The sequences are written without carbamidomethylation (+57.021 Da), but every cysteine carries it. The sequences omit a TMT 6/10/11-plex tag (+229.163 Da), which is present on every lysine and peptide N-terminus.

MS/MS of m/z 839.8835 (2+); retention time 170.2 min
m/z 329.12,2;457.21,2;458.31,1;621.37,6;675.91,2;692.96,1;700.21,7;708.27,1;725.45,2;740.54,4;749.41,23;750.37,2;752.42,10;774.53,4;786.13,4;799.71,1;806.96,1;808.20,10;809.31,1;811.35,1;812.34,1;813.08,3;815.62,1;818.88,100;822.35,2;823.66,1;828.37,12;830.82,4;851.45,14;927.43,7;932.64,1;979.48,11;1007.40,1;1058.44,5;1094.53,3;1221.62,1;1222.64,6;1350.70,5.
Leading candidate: DLYMVQDQQM[+15.9949]Y
P(correct): 99%
PTMs: oxidation on M10 | Monoisotopic mass: 1677.7581 Da | Mass error: -3.4 ppm | Intensity explained: 35% | Bonds covered: 7 of 10 | Source protein: Dihydropyrimidinase (Dpys, Q63150) | Specificity: one end was not made by the enzyme | Order taken from the database: D1-Y3, M10-Y11
Peak assignments: 329.12 y_2 | 457.21 y_3 | 700.21 y_5 | 828.37 y_6 | 927.43 y_7 | 1058.44 y_8 | 621.37 b_3 | 752.42 b_4 | 851.45 b_5 | 979.48 b_6 | 1094.53 b_7 | 1222.64 b_8 | 1350.70 b_9 | 830.82 parent-H2O²⁺

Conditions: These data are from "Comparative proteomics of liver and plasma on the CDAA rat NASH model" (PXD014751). Organism: Rattus norvegicus. Conditions of this sample: strain: Han Wistar (RjHan:WI); time: 12 weeks on diet; diet: CDAA and CSAA animals mixed in one TMT plex. The peptides result from digestion with trypsin. Instrument = Orbitrap Fusion Lumos; fragmentation = CID. MS2 resolution: low (0.5 m/z tolerance).